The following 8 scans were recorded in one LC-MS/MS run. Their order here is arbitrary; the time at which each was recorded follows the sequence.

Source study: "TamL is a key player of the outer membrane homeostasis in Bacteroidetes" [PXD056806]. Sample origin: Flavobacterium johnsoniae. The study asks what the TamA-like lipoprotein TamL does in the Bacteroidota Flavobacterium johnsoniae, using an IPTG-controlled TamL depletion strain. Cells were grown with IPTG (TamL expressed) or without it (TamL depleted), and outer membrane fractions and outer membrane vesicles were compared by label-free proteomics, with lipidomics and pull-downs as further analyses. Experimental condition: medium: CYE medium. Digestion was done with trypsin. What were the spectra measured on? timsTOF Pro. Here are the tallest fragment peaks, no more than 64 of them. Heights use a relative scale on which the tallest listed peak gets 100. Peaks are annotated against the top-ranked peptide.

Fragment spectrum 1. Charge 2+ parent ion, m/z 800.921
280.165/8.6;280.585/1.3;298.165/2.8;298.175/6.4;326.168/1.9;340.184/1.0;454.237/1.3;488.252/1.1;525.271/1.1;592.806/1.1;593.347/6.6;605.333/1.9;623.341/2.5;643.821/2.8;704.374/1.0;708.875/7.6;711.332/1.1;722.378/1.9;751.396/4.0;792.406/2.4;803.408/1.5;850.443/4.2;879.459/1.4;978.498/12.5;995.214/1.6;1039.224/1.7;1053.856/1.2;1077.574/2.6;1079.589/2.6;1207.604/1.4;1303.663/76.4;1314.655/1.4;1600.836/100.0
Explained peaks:
y5	593.347
y6	722.378
y7	850.443
y8	978.498
y9	1077.574
y11	1303.663
y12 2+	708.875
b3	298.175
b6	623.341
b7	751.396
b8	879.459
y6-H2O	704.374
y11-NH3 2+	643.821
b3-H2O	280.165
b6-H2O	605.333
prec-NH3 2+	792.406
prec	1600.836
int(PEV)	326.168
int(IPE)	340.184
int(PEVQQE)	711.332
Match: PSIPEVQQEFASLR, probability 0.99
RT (min): 80.3

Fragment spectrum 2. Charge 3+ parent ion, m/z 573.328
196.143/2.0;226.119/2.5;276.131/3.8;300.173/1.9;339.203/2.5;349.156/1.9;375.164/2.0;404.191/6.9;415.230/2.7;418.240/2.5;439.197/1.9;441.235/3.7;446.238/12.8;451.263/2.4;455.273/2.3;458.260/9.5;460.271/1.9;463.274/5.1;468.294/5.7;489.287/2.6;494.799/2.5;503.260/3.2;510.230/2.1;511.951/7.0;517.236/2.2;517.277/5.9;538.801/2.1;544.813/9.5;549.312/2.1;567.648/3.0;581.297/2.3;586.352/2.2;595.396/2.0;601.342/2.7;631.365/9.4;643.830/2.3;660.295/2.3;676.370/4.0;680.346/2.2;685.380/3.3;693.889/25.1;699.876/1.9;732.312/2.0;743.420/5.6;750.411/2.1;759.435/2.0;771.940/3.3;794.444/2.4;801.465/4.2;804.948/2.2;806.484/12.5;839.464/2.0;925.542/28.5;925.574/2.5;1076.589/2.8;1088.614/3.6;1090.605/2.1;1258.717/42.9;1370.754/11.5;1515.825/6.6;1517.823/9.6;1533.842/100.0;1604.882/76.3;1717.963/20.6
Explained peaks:
y4	458.260
y5	586.352
y8	925.542
y8 2+	463.274
y9	1088.614
y9 2+	544.813
y10 2+	601.342
y11	1258.717
y12 2+	693.889
y13	1533.842
y13 3+	511.951
y14	1604.882
b5	517.277
b13 2+	743.420
y4-NH3	441.235
y12-NH3 2+	685.380
y13-H2O	1515.825
y14-NH3 2+	794.444
prec-NH3 3+	567.648
prec	1717.963
int(PQ)	226.119
int(PQL)	339.203
int(YPN)	375.164
int(AFQG)	404.191
int(FQGL)	446.238
int(PNKK)	468.294
int(YPNK)	503.260
Match: IAFQGLYPNKKPQLT, probability 0.99
RT (min): 58.2

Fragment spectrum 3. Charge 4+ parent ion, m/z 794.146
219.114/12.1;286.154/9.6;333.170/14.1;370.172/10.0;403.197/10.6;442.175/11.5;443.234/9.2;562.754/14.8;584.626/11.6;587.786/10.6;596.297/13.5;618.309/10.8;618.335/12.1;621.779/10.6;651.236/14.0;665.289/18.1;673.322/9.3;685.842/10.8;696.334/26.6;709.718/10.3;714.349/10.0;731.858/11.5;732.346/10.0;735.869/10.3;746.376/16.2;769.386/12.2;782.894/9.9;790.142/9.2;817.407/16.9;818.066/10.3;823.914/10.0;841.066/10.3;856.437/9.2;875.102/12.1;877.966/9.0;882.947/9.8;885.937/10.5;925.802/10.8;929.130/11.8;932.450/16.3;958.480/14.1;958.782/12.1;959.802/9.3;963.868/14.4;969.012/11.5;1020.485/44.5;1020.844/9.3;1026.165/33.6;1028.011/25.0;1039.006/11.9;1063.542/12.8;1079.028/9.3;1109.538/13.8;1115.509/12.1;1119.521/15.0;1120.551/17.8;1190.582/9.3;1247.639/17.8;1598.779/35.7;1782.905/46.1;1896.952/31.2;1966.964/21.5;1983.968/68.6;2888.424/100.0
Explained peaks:
y6	618.309
y7	746.376
y8	817.407
y14 2+	735.869
y15	1598.779
y16 2+	856.437
y17	1782.905
y18	1896.952
y19	1983.968
y20 2+	1028.011
y21 2+	1109.538
y27	2888.424
b2	286.154
b6	714.349
b10	1190.582
b12 2+	696.334
b13 2+	731.858
b19 2+	1079.028
y17-H2O 2+	882.947
y19-NH3	1966.964
Match: VWDANKELYASNALQTTHNLSAQGN[+0.9840]LGEK, probability 0.85; or other, probability 0.15
RT (min): 61.7

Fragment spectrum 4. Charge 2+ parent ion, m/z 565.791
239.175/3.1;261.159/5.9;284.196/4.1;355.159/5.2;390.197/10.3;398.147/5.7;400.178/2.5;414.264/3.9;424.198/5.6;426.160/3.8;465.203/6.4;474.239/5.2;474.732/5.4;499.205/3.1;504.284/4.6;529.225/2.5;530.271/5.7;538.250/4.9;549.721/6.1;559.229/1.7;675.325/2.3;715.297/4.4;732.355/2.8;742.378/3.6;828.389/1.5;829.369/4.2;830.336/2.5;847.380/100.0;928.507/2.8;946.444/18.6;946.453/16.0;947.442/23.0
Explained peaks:
y2	261.159
y3	390.197
y6	675.325
y7	732.355
y8	847.380
y8 2+	424.198
y9	946.444
y10 2+	530.271
b3	284.196
y8-H2O	829.369
Match: AIVN[+0.9840]GGDIENK, probability 0.99
RT (min): 24.1

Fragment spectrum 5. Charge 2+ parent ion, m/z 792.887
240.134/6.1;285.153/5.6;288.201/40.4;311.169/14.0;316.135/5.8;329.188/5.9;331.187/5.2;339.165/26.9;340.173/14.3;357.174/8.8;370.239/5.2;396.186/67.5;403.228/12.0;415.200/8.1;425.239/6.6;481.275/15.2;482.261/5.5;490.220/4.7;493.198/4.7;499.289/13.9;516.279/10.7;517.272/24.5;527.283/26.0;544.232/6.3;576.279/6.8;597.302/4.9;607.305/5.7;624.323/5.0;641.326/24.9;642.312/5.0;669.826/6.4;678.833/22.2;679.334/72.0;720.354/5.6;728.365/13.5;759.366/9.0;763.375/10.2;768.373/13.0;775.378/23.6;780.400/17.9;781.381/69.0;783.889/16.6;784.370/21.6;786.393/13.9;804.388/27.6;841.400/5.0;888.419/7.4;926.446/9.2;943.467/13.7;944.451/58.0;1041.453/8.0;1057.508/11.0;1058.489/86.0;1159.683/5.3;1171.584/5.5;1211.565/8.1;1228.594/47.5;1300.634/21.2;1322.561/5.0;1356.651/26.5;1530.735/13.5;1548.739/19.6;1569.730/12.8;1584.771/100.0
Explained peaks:
y2	288.201
y3	403.228
y4	517.272
y6	781.381
y7	944.451
y8	1058.489
y9	1171.584
y10	1228.594
y12	1356.651
y12 2+	678.833
y13 2+	728.365
b4	357.174
b6	527.283
b7	641.326
b8	804.388
y6-H2O	763.375
y7-H2O	926.446
y8-NH3	1041.453
y10-NH3	1211.565
y12-H2O 2+	669.826
b4-H2O	339.165
b5-H2O	396.186
b9-NH3	888.419
a6	499.289
prec-H2O 2+	783.889
prec-NH3 2+	784.370
prec	1584.771
Match: EVGAGLNYTYNN[+0.9840]LR, probability 0.98
RT (min): 55.3

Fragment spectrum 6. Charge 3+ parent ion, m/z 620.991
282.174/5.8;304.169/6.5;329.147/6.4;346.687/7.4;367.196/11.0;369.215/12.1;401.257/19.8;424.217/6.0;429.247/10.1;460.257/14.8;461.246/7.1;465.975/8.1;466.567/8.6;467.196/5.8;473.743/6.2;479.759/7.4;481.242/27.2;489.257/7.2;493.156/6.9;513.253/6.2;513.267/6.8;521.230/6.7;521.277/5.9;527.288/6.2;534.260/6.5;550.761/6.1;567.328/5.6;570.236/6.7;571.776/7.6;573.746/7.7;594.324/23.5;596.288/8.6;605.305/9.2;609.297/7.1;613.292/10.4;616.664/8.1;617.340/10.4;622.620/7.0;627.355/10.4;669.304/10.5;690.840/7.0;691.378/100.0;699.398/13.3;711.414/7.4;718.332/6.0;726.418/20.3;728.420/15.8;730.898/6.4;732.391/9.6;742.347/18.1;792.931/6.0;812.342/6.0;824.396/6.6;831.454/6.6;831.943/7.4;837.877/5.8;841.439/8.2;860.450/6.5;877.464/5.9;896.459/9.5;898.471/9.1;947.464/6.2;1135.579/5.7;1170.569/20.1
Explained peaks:
y3	367.196
y4	481.242
y5	594.324
y6	691.378
b4	429.247
b6	627.355
b7	726.418
b8	841.439
b9	898.471
b12	1170.569
y9-NH3 2+	473.743
y12-NH3 2+	609.297
a4	401.257
Match: APLFPTVN[+0.9840]GSGQPINYGK, probability 0.95
RT (min): 67.2

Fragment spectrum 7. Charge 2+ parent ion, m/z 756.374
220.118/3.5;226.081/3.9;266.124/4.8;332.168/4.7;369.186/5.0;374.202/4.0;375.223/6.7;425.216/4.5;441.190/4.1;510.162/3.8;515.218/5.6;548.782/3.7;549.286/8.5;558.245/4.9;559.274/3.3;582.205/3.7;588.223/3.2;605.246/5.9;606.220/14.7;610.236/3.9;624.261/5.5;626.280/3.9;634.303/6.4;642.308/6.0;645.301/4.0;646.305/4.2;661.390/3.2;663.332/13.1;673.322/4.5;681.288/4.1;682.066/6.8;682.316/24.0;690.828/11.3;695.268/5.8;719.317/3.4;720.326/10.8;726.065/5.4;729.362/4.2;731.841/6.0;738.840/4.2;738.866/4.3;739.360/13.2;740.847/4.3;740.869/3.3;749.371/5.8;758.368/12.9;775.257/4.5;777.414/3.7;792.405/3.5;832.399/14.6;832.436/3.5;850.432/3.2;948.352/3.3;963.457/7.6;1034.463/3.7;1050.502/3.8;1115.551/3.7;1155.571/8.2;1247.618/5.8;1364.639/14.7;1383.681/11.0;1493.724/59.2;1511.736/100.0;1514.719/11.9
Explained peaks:
y3	375.223
y5	549.286
y6	663.332
y6 2+	332.168
y12	1383.681
b2	266.124
b7 2+	425.216
b8	963.457
b9	1050.502
b12 2+	690.828
y6-NH3	646.305
y10-NH3	1115.551
b5-H2O	605.246
b5-NH3	606.220
b7-NH3	832.399
b11-H2O	1247.618
b12-NH3 2+	682.316
prec	1511.736
Match: QHNQDLINSSKDL, probability 0.99
RT (min): 31.0

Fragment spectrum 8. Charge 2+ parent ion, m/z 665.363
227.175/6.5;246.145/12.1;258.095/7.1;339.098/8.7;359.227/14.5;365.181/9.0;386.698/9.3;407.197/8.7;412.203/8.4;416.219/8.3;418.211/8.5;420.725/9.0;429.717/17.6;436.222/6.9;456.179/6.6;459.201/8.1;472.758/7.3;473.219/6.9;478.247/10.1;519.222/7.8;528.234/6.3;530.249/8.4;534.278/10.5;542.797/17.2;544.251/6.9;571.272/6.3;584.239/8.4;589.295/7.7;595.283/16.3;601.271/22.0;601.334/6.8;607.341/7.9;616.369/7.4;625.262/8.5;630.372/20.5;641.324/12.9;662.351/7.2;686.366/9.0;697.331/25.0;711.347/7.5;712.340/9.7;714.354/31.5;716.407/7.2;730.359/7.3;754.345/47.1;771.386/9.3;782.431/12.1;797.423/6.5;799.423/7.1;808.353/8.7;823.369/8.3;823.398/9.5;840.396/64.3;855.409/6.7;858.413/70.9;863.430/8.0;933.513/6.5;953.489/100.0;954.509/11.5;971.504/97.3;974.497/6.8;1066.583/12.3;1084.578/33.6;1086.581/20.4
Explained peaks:
y3	246.145
y4	359.227
y7	616.369
b4	473.219
b5	544.251
b6	601.271
b7	714.354
b8	771.386
b9	858.413
b10	971.504
b11	1084.578
b6-NH3	584.239
b7-NH3	697.331
b8-NH3	754.345
b9-H2O	840.396
b10-H2O	953.489
b11-H2O	1066.583
a7	686.366
int(LL)	227.175
Match: QLAC[+57.0215]AGIGSLLVGA, probability 0.99
RT (min): 78.6